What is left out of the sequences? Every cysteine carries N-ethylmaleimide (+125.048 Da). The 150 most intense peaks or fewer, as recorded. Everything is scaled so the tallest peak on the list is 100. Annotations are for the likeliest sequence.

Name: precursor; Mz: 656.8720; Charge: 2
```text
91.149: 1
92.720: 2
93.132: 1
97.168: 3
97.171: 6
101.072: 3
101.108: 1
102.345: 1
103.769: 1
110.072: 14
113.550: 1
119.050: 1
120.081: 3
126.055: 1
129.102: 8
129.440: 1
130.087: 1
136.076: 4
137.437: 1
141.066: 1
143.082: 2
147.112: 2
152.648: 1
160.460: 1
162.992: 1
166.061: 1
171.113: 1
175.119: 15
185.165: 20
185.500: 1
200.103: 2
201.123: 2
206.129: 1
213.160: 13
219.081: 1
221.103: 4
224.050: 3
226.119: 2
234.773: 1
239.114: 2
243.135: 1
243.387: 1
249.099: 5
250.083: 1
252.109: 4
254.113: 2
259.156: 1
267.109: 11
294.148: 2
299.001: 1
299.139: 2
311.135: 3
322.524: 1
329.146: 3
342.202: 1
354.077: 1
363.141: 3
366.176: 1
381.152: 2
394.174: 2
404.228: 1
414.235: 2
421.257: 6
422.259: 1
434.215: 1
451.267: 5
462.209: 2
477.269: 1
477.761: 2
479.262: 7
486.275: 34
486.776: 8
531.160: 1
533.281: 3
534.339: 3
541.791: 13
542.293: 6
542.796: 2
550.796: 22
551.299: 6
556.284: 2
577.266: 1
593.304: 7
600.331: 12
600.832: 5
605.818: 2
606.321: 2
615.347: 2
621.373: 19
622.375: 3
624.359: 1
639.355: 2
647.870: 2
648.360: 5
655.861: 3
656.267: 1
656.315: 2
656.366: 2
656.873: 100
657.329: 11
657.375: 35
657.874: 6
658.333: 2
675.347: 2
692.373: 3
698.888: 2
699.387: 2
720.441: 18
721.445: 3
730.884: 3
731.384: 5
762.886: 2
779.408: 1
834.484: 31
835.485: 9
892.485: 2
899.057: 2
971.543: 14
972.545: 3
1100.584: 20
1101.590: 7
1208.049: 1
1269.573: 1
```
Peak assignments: precursor^2 656.873, precursor^2 M+1 657.375, y8^2 486.275, y7 834.484, y9^2 550.796, a2 185.165, y9 1100.584, y5 621.373, y6 720.441, y1 175.119, Imm-H 110.072, y8 971.543, b2 213.160, y9-H2O^2 541.791, y10^2 600.331, int EH 267.109, y7 M+1 835.485, y8^2 M+1 486.776, b4 479.262, b5 593.304, y9 M+1 1101.590, y9-H2O^2 M+1 542.293, y3 421.257, precursor^2 M+2 657.874, y9^2 M+1 551.299, y10^2 M+1 600.832, precursor-NH3^2 648.360, int EH-H2O 249.099, a4 451.267, int HN 252.109, y8 M+1 972.545, y4 534.339, Imm-F 120.081, b6 692.373, y6 M+1 721.445, y5 M+1 622.375, int EHN-H2O 363.141, y8-NH3^2 477.761, precursor-H2O^2 647.870, int SI 201.123, int EH-CO 239.114, b6-NH3 675.347, int EHN 381.152, b8 892.485, y9-H2O^2 M+2 542.796, int NVSI 414.235, b3 342.202, b7 779.408, y3 M+1 422.259, y8-H2O^2 477.269, y3-NH3 404.228, int VEH 366.176
Proposed peptide: LVEHNVSIFVR
Conf.: 99%
Runners-up: none close
Calculated mass: 1311.7299 Da | Precursor error: -0.4 ppm | Matched intensity: 78% | Backbone bonds with an ion: 9 of 10 | Measured neutral mass: 1311.729 Da | Residues the ladder does not order: F9-V10

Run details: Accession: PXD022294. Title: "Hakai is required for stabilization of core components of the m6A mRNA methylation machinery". Taxon: Drosophila melanogaster. Digestion: trypsin. Setup: Q Exactive Plus, HCD.